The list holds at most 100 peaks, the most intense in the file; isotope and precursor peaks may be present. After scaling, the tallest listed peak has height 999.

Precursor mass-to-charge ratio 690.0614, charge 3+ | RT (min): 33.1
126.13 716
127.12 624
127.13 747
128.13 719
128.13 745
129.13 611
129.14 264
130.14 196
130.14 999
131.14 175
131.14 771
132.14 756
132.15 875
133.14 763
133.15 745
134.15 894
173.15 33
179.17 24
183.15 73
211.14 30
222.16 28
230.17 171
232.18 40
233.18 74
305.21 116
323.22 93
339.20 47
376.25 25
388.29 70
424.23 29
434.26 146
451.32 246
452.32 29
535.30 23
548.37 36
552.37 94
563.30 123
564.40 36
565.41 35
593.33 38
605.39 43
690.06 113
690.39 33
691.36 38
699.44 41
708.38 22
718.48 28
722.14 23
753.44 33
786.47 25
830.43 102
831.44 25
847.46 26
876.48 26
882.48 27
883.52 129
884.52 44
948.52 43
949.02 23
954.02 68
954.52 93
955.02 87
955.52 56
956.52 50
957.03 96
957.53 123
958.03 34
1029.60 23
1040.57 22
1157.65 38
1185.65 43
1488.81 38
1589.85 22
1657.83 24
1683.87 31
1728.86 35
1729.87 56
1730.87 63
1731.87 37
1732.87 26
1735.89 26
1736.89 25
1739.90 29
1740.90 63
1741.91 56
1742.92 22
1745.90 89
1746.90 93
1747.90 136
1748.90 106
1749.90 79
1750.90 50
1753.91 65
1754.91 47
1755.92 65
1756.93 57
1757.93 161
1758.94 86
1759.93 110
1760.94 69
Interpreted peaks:
451.32  y1 +K(+304.21)
552.37  y2 +T
699.44  y3 +F
786.47  y4 +S
883.52  y5 +P
753.44  y10++
434.26  b1 +(+304.21)-E
563.30  b2 +E
847.46  b4 +QR
424.23  b4++
1185.65  b7 +PIQ
593.33  b7++
830.43  b4-NH3
1040.57  b6-NH3
535.30  a2
1157.65  a7
690.06  precursor+++
339.20  int. PIQ
305.21  whole tag
126.13  tag reporter
127.12  tag reporter
127.13  tag reporter
128.13  tag reporter
128.13  tag reporter
129.13  tag reporter
129.14  tag reporter
130.14  tag reporter
130.14  tag reporter
131.14  tag reporter
131.14  tag reporter
132.14  tag reporter
132.15  tag reporter
133.14  tag reporter
133.15  tag reporter
134.15  tag reporter
452.32  y1 isotope
690.39  precursor+++ isotope
831.44  b4-NH3 isotope
884.52  y5 isotope
Match: (+304.21)-EEQRPIQPSFTK(+304.21) [very strong, 99%]
PTMs: a TMTpro tag on the N-terminus and a TMTpro tag on K12; Theoretical neutral mass: 2067.1610 Da; Precursor error: +0.7 ppm; Organism: Rattus norvegicus; Residues the ladder does not order: Q3-R4, P5-Q7

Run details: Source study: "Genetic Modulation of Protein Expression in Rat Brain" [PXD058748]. Derived from Rattus norvegicus. Brain proteomes of two parental rat strains and 29 HXB/BXH recombinant inbred strains were profiled by TMT-based proteomics to map genetic regulation of protein expression. Runs are fractions of pooled TMT-labelled samples, so individual strains are mixed within each run. Experimental condition: material: whole brain. Digested with trypsin. How were the spectra acquired? On Orbitrap Fusion, using HCD.